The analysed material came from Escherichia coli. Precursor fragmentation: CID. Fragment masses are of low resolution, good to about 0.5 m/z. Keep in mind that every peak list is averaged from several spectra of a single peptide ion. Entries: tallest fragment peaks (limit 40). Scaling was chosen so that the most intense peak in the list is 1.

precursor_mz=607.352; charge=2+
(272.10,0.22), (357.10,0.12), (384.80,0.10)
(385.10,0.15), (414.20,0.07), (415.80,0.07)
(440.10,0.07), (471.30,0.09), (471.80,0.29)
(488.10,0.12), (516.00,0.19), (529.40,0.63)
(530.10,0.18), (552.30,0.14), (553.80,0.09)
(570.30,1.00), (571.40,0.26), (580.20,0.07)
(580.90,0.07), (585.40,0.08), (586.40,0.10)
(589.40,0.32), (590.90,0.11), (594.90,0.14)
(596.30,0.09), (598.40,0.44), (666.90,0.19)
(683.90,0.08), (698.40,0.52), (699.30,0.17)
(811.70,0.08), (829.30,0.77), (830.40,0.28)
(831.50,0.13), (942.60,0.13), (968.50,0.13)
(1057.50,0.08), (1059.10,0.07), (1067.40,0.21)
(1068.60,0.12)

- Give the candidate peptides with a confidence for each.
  {"GVDIMKPGGLVK": 0.99}

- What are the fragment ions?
  272.10 b3 | 357.10 a4 | 385.10 b4 | 471.80 y9 2+ | 488.10 a5 | 516.00 b5 | 529.40 y10 2+ | 570.30 y6 | 571.40 y6 iso1 | 598.40 prec-H2O 2+ | 698.40 y7 | 699.30 y7 iso1 | 829.30 y8 | 830.40 y8 iso1 | 942.60 y9 | 968.50 b10 | 1057.50 y10 | 1067.40 b11 | 1068.60 b11 iso1

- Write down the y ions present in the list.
  y6, y7, y8, y9 and y10.

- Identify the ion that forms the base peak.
  m/z 570.30 is labelled y6, which refers to the last 6 residues (PGGLVK), charge 1+.

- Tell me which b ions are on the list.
  b3, b4, b5, b10 and b11.

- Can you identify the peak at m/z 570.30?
  m/z 570.30 is assigned as y6, that is, the last 6 residues (PGGLVK), charge 1+.